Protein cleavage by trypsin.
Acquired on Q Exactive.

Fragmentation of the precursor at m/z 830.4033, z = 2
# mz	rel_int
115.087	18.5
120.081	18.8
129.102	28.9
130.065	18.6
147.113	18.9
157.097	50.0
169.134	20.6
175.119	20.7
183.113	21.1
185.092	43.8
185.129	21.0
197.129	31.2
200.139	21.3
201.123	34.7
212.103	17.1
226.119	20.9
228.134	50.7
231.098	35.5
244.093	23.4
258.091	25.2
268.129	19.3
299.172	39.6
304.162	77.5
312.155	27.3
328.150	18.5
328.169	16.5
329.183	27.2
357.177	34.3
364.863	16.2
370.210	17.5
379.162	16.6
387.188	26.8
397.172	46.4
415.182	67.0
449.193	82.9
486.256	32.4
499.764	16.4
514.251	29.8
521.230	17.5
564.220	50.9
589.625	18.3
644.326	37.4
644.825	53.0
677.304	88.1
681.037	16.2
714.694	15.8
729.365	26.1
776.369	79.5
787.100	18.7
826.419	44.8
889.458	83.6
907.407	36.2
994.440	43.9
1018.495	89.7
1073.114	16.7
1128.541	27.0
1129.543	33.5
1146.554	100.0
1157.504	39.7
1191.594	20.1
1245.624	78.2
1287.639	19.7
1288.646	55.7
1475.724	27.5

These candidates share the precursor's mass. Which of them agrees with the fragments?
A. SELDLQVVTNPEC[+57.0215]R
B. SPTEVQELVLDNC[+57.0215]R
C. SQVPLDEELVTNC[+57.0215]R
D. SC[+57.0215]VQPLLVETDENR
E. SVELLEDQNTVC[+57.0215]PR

B, peptide SPTEVQELVLDNC[+57.0215]R. Matches among the b and y ions: 1 for A, 13 for B, 2 for C, 1 for D and 2 for E.

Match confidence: confident
Matched peaks:
mz,ion
157.10,a(2)
175.12,y(1)
185.09,b(2)
200.14,int(VQ-CO)
228.13,int(VQ)
231.10,int(TE)
268.13,b(3)-H2O
328.15,int(PTE)
387.19,a(4)
397.17,b(4)-H2O
415.18,b(4)
449.19,y(3)
486.26,a(5)
514.25,b(5)
564.22,y(4)
677.30,y(5)
776.37,y(6)
889.46,y(7)
1018.50,y(8)
1128.54,y(9)-H2O
1129.54,y(9)-H2O iso1
1146.55,y(9)
1245.62,y(10)
1475.72,y(12)
Probable co-eluting peptide: GADIM[+15.9949]YSGTIDC[+57.0215]WR [z=2] - b(3) 244.09, b(4) 357.18, y(3) 521.23, y(7) 907.41, y(8) 994.44, y(9) 1157.50